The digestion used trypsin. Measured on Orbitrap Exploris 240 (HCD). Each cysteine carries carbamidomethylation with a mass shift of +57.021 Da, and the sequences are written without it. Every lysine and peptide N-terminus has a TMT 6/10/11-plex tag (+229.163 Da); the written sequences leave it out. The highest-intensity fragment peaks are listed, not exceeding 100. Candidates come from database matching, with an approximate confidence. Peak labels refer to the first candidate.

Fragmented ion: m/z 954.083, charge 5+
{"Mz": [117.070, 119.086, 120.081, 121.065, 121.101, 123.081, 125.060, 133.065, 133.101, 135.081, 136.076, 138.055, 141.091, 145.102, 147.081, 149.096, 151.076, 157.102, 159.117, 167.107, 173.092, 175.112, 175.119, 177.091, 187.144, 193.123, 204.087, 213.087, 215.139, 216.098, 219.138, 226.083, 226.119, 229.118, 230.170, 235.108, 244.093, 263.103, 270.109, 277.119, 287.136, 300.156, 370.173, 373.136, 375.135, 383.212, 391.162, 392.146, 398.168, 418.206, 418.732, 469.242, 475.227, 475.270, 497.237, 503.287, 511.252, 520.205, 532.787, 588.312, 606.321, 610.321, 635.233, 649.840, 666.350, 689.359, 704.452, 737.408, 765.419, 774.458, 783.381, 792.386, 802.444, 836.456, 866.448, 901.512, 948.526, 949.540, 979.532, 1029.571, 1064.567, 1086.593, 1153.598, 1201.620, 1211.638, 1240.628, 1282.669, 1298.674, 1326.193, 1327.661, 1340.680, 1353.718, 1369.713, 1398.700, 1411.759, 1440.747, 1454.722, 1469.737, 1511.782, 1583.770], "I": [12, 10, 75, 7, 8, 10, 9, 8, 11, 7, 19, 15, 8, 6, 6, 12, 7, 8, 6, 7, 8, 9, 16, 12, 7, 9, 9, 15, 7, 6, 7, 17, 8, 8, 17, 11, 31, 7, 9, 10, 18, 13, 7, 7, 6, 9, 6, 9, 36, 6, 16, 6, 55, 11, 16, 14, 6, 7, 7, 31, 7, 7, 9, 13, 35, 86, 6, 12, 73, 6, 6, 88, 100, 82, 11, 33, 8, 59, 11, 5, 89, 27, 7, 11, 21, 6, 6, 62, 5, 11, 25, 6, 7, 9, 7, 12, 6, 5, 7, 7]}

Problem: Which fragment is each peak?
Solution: 120.081 imm F, 136.076 imm Y, 173.092 AT internal, 175.119 y1, 187.144 IT-CO internal, 213.087 PD internal, 215.139 IT internal, 216.098 EN-CO internal, 226.083 EN-H2O internal, 229.118 LD internal, 230.170 cleaved tag, 235.108 DF-CO internal, 244.093 EN internal, 263.103 DF internal, 270.109 PDG internal, 277.119 FE internal, 287.136 y2-NH3, 300.156 ALD internal, 373.136 ENE internal, 375.135 NEM internal, 391.162 FEN internal, 392.146 DFE internal, 398.168 PDGQ internal, 418.206 y3, 475.227 y4, 497.237 PDGQV internal, 503.287 b2, 520.205 FENE internal, 588.312 y5, 610.321 PDGQVI internal, 649.840 y12(2+), 666.350 b3, 689.359 y6, 737.408 EKSY internal, 765.419 b4, 802.444 y7, 836.456 b5, 901.512 y8, 949.540 b6, 1029.571 y9, 1064.567 b7, 1086.593 y10, 1201.620 y11, 1211.638 b8, 1282.669 y21(2+), 1298.674 y12, 1326.193 y22(2+), 1340.680 b9, 1369.713 y23(2+), 1411.759 y13, 1440.747 y25(2+), 1454.722 b10, 1583.770 b11

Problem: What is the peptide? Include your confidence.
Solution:
* LCYVALDFENEMATAASSSSLEKSYELPDGQVITIGNER (prob. 99%)

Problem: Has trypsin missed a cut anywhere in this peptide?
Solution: 1, namely after K23.

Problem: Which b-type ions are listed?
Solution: b2, b3, b4, b5, b6, b7, b8, b9, b10 and b11.